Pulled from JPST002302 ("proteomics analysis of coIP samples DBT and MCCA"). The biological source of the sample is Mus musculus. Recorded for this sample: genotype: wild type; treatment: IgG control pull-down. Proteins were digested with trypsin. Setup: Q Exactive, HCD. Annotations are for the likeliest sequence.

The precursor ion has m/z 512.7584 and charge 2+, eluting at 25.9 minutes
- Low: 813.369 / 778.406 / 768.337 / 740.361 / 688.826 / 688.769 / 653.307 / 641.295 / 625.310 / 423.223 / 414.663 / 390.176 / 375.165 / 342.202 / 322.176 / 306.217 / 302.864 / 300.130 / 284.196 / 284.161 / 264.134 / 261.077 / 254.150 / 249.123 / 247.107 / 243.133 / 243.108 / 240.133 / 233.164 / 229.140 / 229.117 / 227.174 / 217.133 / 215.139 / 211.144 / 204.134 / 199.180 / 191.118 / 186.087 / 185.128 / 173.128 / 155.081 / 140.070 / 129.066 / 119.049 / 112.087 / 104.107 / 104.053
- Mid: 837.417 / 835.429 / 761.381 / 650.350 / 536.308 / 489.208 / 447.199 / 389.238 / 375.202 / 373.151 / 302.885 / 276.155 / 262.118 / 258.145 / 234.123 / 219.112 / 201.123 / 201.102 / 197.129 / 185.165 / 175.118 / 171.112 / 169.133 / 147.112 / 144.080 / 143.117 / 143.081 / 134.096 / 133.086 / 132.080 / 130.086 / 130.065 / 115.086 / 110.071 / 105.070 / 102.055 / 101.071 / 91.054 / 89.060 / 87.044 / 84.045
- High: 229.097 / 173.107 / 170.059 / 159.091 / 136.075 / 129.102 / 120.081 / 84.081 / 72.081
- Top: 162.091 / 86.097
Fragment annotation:
y1 147.11
y2 276.16
y3 389.24
y4 536.31
y5 650.35
y6 778.41
y7 835.43
b2 247.11
b3 375.17
b4 489.21
y1-H2O 129.10
y1-NH3 130.09
y2-H2O 258.15
y6-NH3 761.38
b2-H2O 229.10
a1 162.09
a2 219.11
internal GQN 300.13
internal NFL 375.20
internal QNF 390.18
internal GQNF 447.20
immonium E-H2O 84.05
immonium K-NH3 84.08
immonium L/I 86.10
immonium Q 101.07
immonium E 102.06
immonium F 120.08
Proposed peptide: [+42.0106]-FGQNFLEK, 90%
Modified residues: acetylation on the N-terminus; Calculated monoisotopic mass: 1023.5025 Da; Backbone bonds with an ion: 7 of 7; From protein: Sarcalumenin (Srl, Q7TQ48); Taxon: Mus musculus; Measured neutral mass: 1023.502 Da; Order not shown by the fragments: none